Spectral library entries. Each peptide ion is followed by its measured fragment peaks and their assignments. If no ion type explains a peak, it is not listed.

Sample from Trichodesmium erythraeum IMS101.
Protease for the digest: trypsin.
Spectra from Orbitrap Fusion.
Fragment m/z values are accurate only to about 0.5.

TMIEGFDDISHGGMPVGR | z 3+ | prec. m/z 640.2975
205.07 = 999 a_2+,
157.10 = 846 y_1-H2O+,
897.42 = 737 y_9+,
673.32 = 700 y_7+,
810.40 = 636 y_8+,
787.76 = 552 y_15++,
233.04 = 501 b_2+,
723.26 = 485 y_14++,
674.31 = 393 y_7+ isotope,
811.32 = 319 y_8+ isotope,
428.22 = 304 y_4+,
405.69 = 227 y_8++,
616.31 = 208 y_6+,
1240.54 = 171 y_12+,
449.08 = 151 y_9++,
563.72 = 145 y_11++,
1125.46 = 138 y_11+,
843.90 = 128 y_16++,
175.07 = 121 y_1+,
620.78 = 112 y_12++,
617.31 = 111 y_6+ isotope,
429.27 = 111 y_4+ isotope,
694.27 = 104 y_13++,
794.40 = 101 b_7+,
559.27 = 99 y_5+,
1241.46 = 96 y_12+ isotope
Conf.: 0.99

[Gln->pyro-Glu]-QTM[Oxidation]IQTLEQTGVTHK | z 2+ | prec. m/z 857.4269
360.10 = 999 b_3+,
342.06 = 895 b_3-H2O+,
1113.49 = 453 y_10+,
1012.48 = 447 y_9+,
1114.52 = 353 y_10+ isotope,
642.32 = 274 y_6+,
541.35 = 242 y_5+,
899.47 = 230 y_8+,
445.17 = 217 a_4+,
684.25 = 214 b_6-H2O+,
284.13 = 212 y_2+,
473.27 = 176 b_4+,
266.06 = 175 y_2-H2O+,
702.20 = 169 b_6+,
625.23 = 168 y_6-NH3+
Conf.: 0.99